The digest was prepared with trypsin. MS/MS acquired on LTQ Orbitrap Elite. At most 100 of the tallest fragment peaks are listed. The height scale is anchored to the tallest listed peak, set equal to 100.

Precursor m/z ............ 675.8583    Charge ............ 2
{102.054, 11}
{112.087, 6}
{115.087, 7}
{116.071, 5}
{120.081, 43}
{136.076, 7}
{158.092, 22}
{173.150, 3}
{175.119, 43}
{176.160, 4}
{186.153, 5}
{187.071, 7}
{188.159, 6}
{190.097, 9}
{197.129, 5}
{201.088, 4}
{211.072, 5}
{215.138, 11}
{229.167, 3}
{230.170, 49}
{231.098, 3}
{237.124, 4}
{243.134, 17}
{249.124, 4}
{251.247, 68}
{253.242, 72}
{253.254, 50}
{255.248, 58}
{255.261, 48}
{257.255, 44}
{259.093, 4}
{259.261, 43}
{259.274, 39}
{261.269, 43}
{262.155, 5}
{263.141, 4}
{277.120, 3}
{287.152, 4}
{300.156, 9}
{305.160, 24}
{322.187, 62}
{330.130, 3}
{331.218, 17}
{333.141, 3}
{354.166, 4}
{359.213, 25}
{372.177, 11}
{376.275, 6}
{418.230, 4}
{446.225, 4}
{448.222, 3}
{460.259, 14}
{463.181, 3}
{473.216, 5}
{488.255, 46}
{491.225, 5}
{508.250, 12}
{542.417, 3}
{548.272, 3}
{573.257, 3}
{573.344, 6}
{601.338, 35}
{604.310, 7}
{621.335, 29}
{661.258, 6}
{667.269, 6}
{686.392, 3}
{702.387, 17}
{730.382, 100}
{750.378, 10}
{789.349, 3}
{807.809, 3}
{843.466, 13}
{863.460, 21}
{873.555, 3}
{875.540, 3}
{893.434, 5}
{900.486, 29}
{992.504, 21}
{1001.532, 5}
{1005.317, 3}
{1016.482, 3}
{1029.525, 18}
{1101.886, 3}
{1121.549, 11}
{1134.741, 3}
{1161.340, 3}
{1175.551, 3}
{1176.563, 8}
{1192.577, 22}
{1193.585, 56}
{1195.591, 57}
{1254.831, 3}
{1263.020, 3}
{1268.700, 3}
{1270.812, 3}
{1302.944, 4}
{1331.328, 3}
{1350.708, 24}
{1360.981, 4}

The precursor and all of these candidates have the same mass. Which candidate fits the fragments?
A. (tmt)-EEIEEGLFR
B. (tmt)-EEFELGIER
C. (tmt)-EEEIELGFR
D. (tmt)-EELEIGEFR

D.

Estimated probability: 99%
Marked peaks:
175.119,y1
322.187,y2
508.250,y4
621.335,y5
750.378,y6
863.460,y7
992.504,y8
359.213,b1
488.255,b2
601.338,b3
730.382,b4
843.466,b5
900.486,b6
1029.525,b7
158.092,y1-NH3
305.160,y2-NH3
491.225,y4-NH3
604.310,y5-NH3
331.218,a1
460.259,a2
573.344,a3
702.387,a4
1001.532,a7
1350.708,prec
300.156,int(EIG)
354.166,int(ELE-H2O)
372.177,int(ELE)
102.054,imm(E)
112.087,imm(R-NH3)
120.081,imm(F)
230.170,tag ion